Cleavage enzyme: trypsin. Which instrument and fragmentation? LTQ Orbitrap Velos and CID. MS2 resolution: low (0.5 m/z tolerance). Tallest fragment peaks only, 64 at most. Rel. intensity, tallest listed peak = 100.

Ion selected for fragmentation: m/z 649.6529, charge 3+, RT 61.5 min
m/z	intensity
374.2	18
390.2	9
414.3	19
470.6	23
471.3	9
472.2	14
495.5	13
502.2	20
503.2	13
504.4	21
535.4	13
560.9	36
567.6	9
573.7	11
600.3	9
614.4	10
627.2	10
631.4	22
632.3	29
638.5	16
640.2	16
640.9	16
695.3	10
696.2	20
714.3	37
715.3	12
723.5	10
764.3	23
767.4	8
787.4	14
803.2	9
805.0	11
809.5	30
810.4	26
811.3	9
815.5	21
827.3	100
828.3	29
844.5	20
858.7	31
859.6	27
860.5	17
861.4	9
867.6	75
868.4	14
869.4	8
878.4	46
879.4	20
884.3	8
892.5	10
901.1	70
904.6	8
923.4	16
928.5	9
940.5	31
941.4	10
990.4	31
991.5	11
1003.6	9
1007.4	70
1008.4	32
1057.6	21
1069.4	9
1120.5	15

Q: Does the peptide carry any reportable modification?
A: None to report.

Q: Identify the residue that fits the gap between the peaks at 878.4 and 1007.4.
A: For a gap of 129.0, the match is glutamate (E), with residue mass 129.0.

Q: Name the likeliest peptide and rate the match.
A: NVEEQNLIENDFQNLK
Chance of being right: 0.99
Alternative assignments: n/a

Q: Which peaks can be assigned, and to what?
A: 374.2 y3, 502.2 y4, 764.3 y6, 878.4 y7, 1007.4 y8, 504.4 y8^2, 1120.5 y9, 560.9 y9^2, 867.6 y14^2, 472.2 b4, 600.3 b5, 827.3 b7, 940.5 b8, 470.6 b8^2, 1069.4 b9, 535.4 b9^2, 723.5 b12^2, 787.4 b13^2, 844.5 b14^2, 901.1 b15^2, 632.3 y5-17, 696.2 b6-18, 714.3 b6 or b12-18^2, 828.3 b7 isotope, 879.4 y7 isotope, 941.4 b8 isotope, 1008.4 y8 isotope

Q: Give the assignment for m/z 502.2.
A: m/z: 502.2 | Ion: y4 | Description: the last 4 residues (QNLK), charge 1+

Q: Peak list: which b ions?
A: b4, b5, b7, b8, b9, b12, b13, b14 and b15.

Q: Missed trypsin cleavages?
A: None present.